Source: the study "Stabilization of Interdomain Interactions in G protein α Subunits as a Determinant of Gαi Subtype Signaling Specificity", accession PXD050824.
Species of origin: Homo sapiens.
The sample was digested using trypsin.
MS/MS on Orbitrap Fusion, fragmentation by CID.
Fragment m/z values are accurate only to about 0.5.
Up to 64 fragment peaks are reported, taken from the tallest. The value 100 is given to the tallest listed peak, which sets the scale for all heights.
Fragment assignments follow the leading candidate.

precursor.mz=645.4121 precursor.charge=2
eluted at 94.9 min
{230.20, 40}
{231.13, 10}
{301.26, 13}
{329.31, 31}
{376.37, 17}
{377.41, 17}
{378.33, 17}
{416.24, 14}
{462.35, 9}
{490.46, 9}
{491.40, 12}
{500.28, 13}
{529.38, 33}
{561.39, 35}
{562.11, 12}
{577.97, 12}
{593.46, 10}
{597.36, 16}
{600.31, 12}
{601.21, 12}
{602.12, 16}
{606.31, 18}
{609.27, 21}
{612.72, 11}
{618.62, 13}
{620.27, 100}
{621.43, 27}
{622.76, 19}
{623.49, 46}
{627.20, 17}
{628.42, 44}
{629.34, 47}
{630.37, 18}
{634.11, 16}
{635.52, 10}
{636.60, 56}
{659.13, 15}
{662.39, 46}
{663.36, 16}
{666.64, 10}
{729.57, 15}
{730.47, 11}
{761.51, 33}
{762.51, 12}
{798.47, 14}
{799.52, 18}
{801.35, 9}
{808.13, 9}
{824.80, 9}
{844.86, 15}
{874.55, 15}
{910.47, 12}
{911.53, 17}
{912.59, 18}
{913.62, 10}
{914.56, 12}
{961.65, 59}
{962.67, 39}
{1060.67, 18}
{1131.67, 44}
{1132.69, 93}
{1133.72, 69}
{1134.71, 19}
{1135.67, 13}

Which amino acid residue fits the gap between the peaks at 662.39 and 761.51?
The difference is 99.12, which corresponds to valine (V), residue mass 99.07.

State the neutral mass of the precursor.
1288.810 Da = 2 × (m/z − 1.00728).

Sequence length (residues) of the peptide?
8 residues long.

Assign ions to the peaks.
961.65 = y7; 636.60 = prec-H2O++; 662.39 = y4; 628.42 = b4; 962.67 = y7 isotope; 561.39 = y3; 761.51 = y5; 529.38 = b3; 329.31 = b1; 376.37 = y1; 663.36 = y4 isotope; 729.57 = b5; 874.55 = y6; 416.24 = b2; 301.26 = a1; 762.51 = y5 isotope; 914.56 = b7

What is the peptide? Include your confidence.
[+229.1629]-VSLVTGQK[+229.1629]
Confidence in the match: near certain
Also possible: none found

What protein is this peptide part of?
ATP-dependent RNA helicase DDX51 (DDX51, Q8N8A6), residues 312 to 319.